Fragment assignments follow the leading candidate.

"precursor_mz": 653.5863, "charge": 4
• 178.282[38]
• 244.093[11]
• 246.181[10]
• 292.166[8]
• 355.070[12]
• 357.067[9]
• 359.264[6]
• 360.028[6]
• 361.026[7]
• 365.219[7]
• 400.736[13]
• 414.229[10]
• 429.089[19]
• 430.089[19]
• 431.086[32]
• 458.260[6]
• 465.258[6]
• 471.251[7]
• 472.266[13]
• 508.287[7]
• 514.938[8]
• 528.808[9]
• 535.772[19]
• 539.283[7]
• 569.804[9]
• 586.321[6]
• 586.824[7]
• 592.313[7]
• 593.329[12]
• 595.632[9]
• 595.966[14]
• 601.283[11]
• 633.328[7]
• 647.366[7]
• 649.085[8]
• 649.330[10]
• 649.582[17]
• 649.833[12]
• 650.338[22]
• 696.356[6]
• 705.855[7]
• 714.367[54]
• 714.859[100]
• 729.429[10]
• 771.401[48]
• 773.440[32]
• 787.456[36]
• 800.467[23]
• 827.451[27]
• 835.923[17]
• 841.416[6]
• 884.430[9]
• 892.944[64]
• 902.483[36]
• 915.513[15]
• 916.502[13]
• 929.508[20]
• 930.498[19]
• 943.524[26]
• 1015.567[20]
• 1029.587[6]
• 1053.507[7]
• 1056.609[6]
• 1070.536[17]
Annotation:
539.283 → y4
650.338 → y10++
714.859 → y11++ +E
771.401 → y12++ +I
835.923 → y13++ +E
892.944 → y14++ +N
595.632 → y14+++
633.328 → y15+++ +I
601.283 → b5
714.367 → b6 +L
827.451 → b7 +I
414.229 → b7++
471.251 → b8++ +N
1070.536 → b9 +E
535.772 → b9++
592.313 → b10++ +I
705.855 → y11-H2O++
884.430 → y14-NH3++
696.356 → b6-H2O
1053.507 → b9-NH3
649.085 → parent-H2O++++
649.330 → parent-NH3++++
244.093 → int(NE)
595.966 → y14+++ isotope
649.582 → parent-NH3++++ isotope
649.833 → parent-NH3++++ 2nd isotope
Match: VKEDELINEIEDYNRVIYQTK
Estimated probability: 90%
Modified residues: none
Formula: C115H183N29O40
Theoretical neutral mass: 2610.3177 Da
Mass error: -0.6 ppm
Share of listed intensity explained: 49%
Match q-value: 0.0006
Organism: Bacillus subtilis
Neutral mass: 2610.316 Da

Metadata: Source species: Bacillus subtilis subsp. subtilis str. 168. Recorded for this sample: strain: 168; material: cells, soluble proteome; treatment: in-cell crosslinking with DSSO; extract: crosslinked peptides enriched by cation exchange and size exclusion chromatography. Enzyme used for proteolysis: trypsin. Which instrument? Orbitrap Fusion Lumos.